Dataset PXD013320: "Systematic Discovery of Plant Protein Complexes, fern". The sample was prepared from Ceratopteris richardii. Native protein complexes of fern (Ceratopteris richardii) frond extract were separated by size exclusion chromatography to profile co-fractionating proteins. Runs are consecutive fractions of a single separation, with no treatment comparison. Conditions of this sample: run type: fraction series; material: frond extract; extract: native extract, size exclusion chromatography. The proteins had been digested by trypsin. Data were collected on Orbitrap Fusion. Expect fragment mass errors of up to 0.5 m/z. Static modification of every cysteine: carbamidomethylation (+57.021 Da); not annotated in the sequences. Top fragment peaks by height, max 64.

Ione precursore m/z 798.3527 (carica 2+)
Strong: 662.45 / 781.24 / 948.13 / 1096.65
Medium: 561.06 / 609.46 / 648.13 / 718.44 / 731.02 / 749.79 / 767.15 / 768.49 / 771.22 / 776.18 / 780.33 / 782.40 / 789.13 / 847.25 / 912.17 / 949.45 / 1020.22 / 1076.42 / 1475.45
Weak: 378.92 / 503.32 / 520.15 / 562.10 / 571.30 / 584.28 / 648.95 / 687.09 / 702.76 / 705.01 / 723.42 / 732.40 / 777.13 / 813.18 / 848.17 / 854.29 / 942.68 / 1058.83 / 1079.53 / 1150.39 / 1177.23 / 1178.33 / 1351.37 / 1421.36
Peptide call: AAM(+15.99)ETGATAQSDAEAR
Certainty: 0.99
Alternative assignments: none
Modifications: oxidation on M3
Theoretical neutral mass: 1594.6893 Da
Precursor mass error: +1.0 ppm
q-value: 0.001
Protein match: DUF1995 domain-containing protein (KP509_04G069900, A0A8T2V0B2)
Protein positions: 60-75
Neutral mass: 1594.691 Da
Fragment ions: 520.15 [b5], 561.06 [y5], 562.10 [y5 isotope], 648.13 [b7 or y6], 731.02 [b8-H2O], 776.18 [y7], 777.13 [y7 isotope], 789.13 [precursor-H2O++], 847.25 [y8], 948.13 [y9 or b10], 1076.42 [y11], 1150.39 [b12], 1177.23 [y12], 1421.36 [b15]